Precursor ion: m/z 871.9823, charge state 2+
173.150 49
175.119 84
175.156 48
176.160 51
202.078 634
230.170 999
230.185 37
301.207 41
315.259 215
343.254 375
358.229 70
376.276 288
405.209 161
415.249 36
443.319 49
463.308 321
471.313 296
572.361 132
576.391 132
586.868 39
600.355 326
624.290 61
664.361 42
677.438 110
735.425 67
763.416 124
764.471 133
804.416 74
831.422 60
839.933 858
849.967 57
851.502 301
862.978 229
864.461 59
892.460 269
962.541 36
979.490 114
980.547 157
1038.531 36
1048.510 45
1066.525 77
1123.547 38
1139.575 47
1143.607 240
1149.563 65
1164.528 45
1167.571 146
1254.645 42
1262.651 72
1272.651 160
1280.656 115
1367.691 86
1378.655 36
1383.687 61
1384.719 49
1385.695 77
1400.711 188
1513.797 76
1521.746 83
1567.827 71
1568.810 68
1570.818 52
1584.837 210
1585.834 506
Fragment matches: intact tag 230.170 | a1 315.259 | b1 343.254 | y1 376.276 | a2 443.319 | y2 463.308 | b2 471.313 | a3 572.361 | y3 576.391 | b3 600.355 | y4 677.438 | a4 735.425 | b4 763.416 | y5 764.471 | y6 851.502 | precursor-18^2+ 862.978 | a5 864.461 | b5 892.460 | y7-18 962.541 | b6 979.490 | y7 980.547 | a7 1038.531 | b7-18 1048.510 | b7 1066.525 | a8 1139.575 | y8 1143.607 | b8-18 1149.563 | b8 1167.571 | y9-18 1254.645 | b9-18 1262.651 | y9 1272.651 | b9 1280.656 | b10 1367.691 | y10-17 1383.687 | y10 1400.711
Putative IDs:
1. (tmt)-LQEYESSTLSK(tmt) (very strong)
Calculated mass: 1741.9504 Da
Precursor error: -0.2 ppm
Cleavages seen: 10 of 10
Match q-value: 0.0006
Protein match: histidine kinase (EU348_17135, A0A411DR51)
Location: 213-223
Observed mass: 1741.950 Da

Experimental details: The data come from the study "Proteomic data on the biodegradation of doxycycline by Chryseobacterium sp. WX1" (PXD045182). The analysed material came from Chryseobacterium sp. P567. Recorded for this sample: strain: WX1; material: cells; time: 24 h; medium: doxycycline degradation medium. Protein digestion was performed with trypsin. Spectra were recorded on Orbitrap Exploris 480 using HCD fragmentation.